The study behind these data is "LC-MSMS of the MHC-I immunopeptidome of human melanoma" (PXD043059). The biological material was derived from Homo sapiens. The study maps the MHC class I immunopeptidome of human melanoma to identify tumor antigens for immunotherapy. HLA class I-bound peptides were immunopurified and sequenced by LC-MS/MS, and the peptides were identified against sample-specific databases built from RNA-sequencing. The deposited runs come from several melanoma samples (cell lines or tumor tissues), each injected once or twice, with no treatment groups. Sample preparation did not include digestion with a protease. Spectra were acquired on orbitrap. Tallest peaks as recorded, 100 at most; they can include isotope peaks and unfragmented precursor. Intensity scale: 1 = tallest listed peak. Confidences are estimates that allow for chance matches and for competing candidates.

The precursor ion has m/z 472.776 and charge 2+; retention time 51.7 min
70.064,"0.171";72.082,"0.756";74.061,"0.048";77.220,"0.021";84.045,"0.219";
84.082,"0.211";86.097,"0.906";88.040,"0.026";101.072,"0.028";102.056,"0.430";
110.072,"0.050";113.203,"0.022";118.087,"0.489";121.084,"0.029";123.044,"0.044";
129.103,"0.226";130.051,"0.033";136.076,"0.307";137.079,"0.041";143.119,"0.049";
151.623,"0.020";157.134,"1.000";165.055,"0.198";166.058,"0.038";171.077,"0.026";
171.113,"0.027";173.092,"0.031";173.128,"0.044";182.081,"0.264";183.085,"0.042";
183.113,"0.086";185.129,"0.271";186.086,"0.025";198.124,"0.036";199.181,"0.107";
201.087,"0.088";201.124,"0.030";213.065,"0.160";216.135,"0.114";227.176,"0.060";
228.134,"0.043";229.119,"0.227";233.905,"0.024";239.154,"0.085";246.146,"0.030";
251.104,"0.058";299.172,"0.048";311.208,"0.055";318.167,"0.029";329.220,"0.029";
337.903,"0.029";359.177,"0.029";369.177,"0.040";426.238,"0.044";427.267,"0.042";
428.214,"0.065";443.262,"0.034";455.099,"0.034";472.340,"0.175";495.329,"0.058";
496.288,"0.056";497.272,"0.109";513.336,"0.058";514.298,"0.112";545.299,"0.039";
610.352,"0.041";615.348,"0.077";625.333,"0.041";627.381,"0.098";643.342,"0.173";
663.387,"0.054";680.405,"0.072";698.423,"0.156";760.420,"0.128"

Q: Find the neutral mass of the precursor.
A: First m/z − 1.00728, then × 2: 943.537 Da.

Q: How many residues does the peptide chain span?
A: Number of residues: 9.

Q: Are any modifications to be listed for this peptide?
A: Modifications to report: none.

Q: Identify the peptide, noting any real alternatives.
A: ALSKLNAEV, 99%

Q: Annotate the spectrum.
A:
72.082  immonium V
84.045  immonium E-H2O
84.082  immonium K-NH3
86.097  immonium L/I
102.056  immonium E
118.087  y1
157.134  a2
173.092  int. AE-CO
173.128  int. LS-CO
183.113  int. LS-H2O
185.129  b2
186.086  int. NA
198.124  int. SK-H2O
201.087  int. AE
201.124  int. LS
216.135  int. SK
228.134  int. LN
229.119  y2-H2O
299.172  int. LNA
311.208  int. LSK-H2O
318.167  y3
329.220  int. LSK
427.267  int. KLNA
428.214  int. LNAE
443.262  int. SKLN
495.329  b5-H2O
513.336  b5
545.299  y5
610.352  b6-NH3
627.381  b6
680.405  b7-H2O
698.423  b7
760.420  y7

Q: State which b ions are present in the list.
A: b2, b5, b6 and b7.

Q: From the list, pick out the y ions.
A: y1, y3, y5 and y7.

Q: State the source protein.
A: General transcription factor II-I repeat domain-containing protein 1 (GTF2IRD1, Q9UHL9), residues 44 to 52.